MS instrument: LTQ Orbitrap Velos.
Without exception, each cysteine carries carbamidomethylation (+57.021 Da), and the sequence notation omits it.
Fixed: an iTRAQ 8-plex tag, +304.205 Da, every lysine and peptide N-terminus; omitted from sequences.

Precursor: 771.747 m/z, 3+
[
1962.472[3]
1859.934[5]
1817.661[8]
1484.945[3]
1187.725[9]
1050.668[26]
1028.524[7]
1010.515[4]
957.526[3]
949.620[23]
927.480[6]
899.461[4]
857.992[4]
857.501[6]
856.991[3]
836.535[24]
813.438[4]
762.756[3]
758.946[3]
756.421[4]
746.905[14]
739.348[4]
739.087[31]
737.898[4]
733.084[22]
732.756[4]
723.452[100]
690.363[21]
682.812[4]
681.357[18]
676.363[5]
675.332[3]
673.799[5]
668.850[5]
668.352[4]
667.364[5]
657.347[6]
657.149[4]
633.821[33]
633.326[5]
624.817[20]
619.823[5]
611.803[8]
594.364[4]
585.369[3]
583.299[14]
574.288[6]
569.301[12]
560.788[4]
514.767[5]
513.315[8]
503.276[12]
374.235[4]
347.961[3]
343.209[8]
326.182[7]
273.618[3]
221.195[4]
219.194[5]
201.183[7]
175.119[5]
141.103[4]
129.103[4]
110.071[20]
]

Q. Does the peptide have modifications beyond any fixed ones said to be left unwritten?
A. Yes, report phosphorylation on S1.

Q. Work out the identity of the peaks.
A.
ion	m/z
immonium H	110.071
y1+	175.119
y3-NH3+	326.182
y3+	343.209
b2-H3PO4+	503.276
y5+	513.315
b9-H3PO4++	583.299
y11++	594.364
b10-H3PO4++	633.821
b4-H3PO4+	657.347
b10-H2O++	673.799
b10++	682.812
b11-H3PO4++	690.363
y7+	723.452
precursor-H3PO4+++	739.087
b11++	739.348
b12-H3PO4++	746.905
b5-H3PO4+	756.421
b6-H3PO4+	813.438
y8+	836.535
y17++	856.991
y17++ 13C	857.501
y17++ 13C2	857.992
b7-H3PO4+	927.480
y9+	949.620
b8-H3PO4+	1028.524
y10+	1050.668
y11+	1187.725

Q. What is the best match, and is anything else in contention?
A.
#1 S(ph)EPGVGNTHTLLPLGIPAR | 0.99

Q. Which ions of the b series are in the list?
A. b10 and b11.

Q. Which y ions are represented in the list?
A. y1, y3, y5, y7, y8, y9, y10, y11 and y17.

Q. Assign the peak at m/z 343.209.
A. At m/z 343.209: y3+, corresponding to the last 3 residues (PAR), charge 1+.